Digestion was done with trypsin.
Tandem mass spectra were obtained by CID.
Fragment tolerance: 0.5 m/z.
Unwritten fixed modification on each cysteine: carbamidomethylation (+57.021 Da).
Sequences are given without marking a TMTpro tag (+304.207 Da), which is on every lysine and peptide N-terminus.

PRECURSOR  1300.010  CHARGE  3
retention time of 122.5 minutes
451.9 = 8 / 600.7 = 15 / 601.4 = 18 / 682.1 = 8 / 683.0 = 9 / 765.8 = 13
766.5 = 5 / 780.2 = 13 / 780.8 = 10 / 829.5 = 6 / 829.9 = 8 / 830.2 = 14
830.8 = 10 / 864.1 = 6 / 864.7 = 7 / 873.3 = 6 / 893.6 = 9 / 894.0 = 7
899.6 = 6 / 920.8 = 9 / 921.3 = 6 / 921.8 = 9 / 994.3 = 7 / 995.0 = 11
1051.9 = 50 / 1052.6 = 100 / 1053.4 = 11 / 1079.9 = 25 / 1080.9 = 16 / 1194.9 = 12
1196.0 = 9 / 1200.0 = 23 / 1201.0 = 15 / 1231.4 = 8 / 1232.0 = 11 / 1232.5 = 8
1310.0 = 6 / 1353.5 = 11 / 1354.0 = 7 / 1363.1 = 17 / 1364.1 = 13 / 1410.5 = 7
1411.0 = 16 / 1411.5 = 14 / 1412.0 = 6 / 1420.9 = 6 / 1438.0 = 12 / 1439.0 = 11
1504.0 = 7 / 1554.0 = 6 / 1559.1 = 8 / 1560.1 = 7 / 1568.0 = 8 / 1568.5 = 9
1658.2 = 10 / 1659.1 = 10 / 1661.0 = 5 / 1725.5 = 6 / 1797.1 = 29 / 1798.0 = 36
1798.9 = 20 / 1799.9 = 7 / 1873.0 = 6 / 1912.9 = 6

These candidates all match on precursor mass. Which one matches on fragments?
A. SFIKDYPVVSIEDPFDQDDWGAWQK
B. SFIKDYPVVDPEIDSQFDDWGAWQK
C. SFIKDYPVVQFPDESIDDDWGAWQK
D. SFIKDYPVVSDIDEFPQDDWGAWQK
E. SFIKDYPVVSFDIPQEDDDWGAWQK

A, SFIKDYPVVSIEDPFDQDDWGAWQK. Counting the matched b and y ions gives 20 for A, 15 for B, 14 for C, 17 for D and 16 for E.

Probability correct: 99%
Matched peaks: b5^2+ = 600.7; b6^2+ = 682.1; y3 = 765.8; b8^2+ = 780.2; b9^2+ = 829.9; b10^2+ = 873.3; b12^2+ = 994.3; b13^2+ = 1051.9; y6 = 1079.9; y6 isotope = 1080.9; y7 = 1194.9; y7 isotope = 1196.0; b5 = 1200.0; b5 isotope = 1201.0; b16^2+ = 1231.4; y8 = 1310.0; b6 = 1363.1; b6 isotope = 1364.1; b19^2+ = 1410.5; y9-NH3 = 1420.9; y9 = 1438.0; y9 isotope = 1439.0; b8 = 1559.1; b8 isotope = 1560.1; b9 = 1658.2; b9 isotope = 1659.1; y12 = 1797.1; y12 isotope = 1798.0